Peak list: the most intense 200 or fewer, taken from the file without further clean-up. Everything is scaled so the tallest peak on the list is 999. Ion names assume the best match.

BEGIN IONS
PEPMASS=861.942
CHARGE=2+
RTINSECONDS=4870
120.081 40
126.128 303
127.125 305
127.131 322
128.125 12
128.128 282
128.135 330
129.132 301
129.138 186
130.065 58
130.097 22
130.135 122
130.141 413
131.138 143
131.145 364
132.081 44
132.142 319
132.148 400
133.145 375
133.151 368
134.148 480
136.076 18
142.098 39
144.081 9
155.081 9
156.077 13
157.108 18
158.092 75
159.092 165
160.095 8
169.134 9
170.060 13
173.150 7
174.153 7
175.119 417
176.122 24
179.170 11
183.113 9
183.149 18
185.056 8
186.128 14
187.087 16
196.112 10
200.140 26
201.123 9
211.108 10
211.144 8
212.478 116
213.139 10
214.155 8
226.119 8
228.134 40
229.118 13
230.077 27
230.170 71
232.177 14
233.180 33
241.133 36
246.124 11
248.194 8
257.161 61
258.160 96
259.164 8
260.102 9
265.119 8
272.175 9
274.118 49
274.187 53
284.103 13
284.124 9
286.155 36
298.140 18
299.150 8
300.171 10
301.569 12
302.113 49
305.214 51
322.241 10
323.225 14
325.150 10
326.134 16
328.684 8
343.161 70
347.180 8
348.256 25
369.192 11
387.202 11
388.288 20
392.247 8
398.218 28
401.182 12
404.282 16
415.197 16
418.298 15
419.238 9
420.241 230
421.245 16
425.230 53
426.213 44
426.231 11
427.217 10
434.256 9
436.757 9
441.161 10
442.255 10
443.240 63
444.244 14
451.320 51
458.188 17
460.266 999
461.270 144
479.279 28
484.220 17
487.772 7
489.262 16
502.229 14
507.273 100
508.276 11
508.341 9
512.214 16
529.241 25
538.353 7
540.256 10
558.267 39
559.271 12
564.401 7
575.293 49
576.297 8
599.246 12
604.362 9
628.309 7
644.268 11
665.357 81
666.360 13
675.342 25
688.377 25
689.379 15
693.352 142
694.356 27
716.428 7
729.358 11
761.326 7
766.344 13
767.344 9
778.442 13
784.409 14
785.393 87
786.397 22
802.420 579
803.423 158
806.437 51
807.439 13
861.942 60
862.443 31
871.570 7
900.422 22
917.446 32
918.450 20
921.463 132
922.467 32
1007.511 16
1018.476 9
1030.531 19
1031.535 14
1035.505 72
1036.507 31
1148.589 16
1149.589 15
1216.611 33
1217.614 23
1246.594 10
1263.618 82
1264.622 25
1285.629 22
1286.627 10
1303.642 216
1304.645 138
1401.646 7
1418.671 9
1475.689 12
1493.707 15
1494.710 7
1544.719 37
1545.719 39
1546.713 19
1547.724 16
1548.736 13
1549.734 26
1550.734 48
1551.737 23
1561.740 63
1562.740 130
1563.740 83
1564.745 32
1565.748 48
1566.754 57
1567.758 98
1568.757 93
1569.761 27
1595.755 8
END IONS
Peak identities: 175.119: y1 +R; 274.187: y2 +V; 460.266: y3 +W; 575.293: y4 +D; 688.377: y5 +I; 802.420: y6 +N; 917.446: y7 +D; 1030.531: y8 +L; 1216.611: y9 +W; 1303.642: y10 +S; 420.241: b1 +(tmtpro)-D; 507.273: b2 +S; 693.352: b3 +W; 806.437: b4 +L; 921.463: b5 +D; 1035.505: b6 +N; 1148.589: b7 +I; 1263.618: b8 +D; 157.108: y1-H2O; 158.092: y1-NH3; 257.161: y2-NH3; 442.255: y3-H2O; 443.240: y3-NH3; 558.267: y4-NH3; 784.409: y6-H2O; 785.393: y6-NH3; 900.422: y7-NH3; 1285.629: y10-H2O; 489.262: b2-H2O; 675.342: b3-H2O; 1018.476: b6-NH3; 1246.594: b8-NH3; 392.247: a1; 479.279: a2; 665.357: a3; 778.442: a4; 1007.511: a6; 861.942: p^2; 200.140: int. NI-CO; 201.123: int. LD-CO; 228.134: int. NI; 229.118: int. LD; 230.077: int. DN; 246.124: int. SW-CO; 258.160: int. WV-CO; 272.175: int. WL-CO; 274.118: int. SW; 286.155: int. WV; 300.171: int. WL; 302.113: int. DW; 343.161: int. LDN; 369.192: int. SWL-H2O; 387.202: int. SWL; 401.182: int. DWV; 415.197: int. WLD; 458.188: int. DNID; 502.229: int. SWLD; 529.241: int. WLDN; 159.092: imm(W); 305.214: cleaved tag; 126.128: reporter ion; 127.125: reporter ion; 127.131: reporter ion; 128.125: reporter ion; 128.128: reporter ion; 128.135: reporter ion; 129.132: reporter ion; 129.138: reporter ion; 130.135: reporter ion; 130.141: reporter ion; 131.138: reporter ion; 131.145: reporter ion; 132.142: reporter ion; 132.148: reporter ion; 133.145: reporter ion; 133.151: reporter ion; 134.148: reporter ion; 160.095: imm(W) M+1; 176.122: y1 M+1; 259.164: int. WV-CO M+1; 421.245: b1 M+1; 444.244: y3-NH3 M+1; 461.270: y3 M+1; 508.276: b2 M+1; 559.271: y4-NH3 M+1; 576.297: y4 M+1; 666.360: a3 M+1; 689.379: y5 M+1; 694.356: b3 M+1; 786.397: y6-NH3 M+1; 803.423: y6 M+1; 807.439: b4 M+1; 862.443: p^2 M+1; 918.450: y7 M+1; 922.467: b5 M+1; 1031.535: y8 M+1; 1036.507: b6 M+1; 1149.589: b7 M+1; 1217.614: y9 M+1; 1264.622: b8 M+1; 1286.627: y10-H2O M+1; 1304.645: y10 M+1
Likeliest peptide: (tmtpro)-DSWLDNIDWVR
How sure: confident, 99%
Close rivals: none
PTMs: a TMTpro tag on the N-terminus; Elemental formula: C72[13C]7H116N18[15N]2O23; Monoisotopic mass: 1721.8698 Da; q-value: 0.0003; Neutral mass: 1721.869 Da; Order not fixed by the main ion series: none

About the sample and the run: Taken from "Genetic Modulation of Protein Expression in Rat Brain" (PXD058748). The sample was prepared from Rattus norvegicus. Sample details: material: whole brain. Proteins were cut into peptides with trypsin. Acquired on Orbitrap Fusion with HCD.